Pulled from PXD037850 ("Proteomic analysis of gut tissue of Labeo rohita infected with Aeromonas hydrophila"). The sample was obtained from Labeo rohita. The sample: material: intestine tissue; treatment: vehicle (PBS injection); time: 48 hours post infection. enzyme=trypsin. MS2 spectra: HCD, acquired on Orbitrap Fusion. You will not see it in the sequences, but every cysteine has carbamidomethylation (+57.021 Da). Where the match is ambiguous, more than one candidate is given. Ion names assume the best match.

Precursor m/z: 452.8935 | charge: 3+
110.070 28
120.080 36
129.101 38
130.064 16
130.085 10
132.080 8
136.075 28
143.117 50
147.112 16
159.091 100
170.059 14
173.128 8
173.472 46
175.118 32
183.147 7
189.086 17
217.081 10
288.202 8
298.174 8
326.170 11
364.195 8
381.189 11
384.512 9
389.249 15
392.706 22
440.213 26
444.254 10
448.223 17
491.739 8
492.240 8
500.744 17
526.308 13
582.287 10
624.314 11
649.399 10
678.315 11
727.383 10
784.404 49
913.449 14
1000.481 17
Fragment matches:
175.118 y1 +R
288.202 y2 +I
389.249 y3 +T
526.308 y4 +H
727.383 y7 +GGS
364.195 y7^2
784.404 y8 +G
392.706 y8^2
913.449 y9 +E
1000.481 y10 +S
500.744 y10^2
448.223 y9-H2O^2
491.739 y10-H2O^2
143.117 a2
189.086 internal SE-CO
217.081 internal SE
110.070 immonium H
159.091 immonium W
492.240 y10-H2O^2 M+1
Suggested sequence: GLWSEGGGSHTIR (99%)
Molecular formula: C58H89N19O19 | Theoretical neutral mass: 1355.6582 Da | Error: +0.3 ppm | Explained intensity: 57% | Backbone bonds with an ion: 8 of 12 | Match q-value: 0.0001 | Protein match: TNase-like domain-containing protein (ROHU_026652, A0A498MKL8) | Protein positions: 154-166 | Protein's organism: Labeo rohita | Observed mass: 1355.659 Da | Residues the ladder does not order: G1-W3, G7-S9